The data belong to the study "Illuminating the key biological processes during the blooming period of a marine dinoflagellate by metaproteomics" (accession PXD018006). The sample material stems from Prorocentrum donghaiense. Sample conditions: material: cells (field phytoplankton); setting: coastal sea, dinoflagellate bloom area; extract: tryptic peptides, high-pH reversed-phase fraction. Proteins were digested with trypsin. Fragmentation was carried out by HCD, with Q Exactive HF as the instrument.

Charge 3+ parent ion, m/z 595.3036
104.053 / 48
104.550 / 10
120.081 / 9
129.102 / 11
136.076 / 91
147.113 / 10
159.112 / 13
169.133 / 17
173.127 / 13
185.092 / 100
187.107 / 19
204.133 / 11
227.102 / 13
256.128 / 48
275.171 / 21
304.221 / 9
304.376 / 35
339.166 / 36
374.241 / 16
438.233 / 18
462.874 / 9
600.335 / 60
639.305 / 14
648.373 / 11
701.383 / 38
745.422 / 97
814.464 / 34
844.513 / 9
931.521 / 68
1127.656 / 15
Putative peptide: VSMLATM[Oxidation]GYITPEVAGK (65%); alternatively VSM[Oxidation]LATMGYITPEVAGK (35%)
Neutral mass: 1782.889 Da
What each peak is for the leading candidate:
104.053,immonium M
129.102,y1-H2O
136.076,immonium Y
147.113,y1
159.112,a2
187.107,b2
204.133,y2
275.171,y3
374.241,y4
600.335,y6
701.383,y7
814.464,y8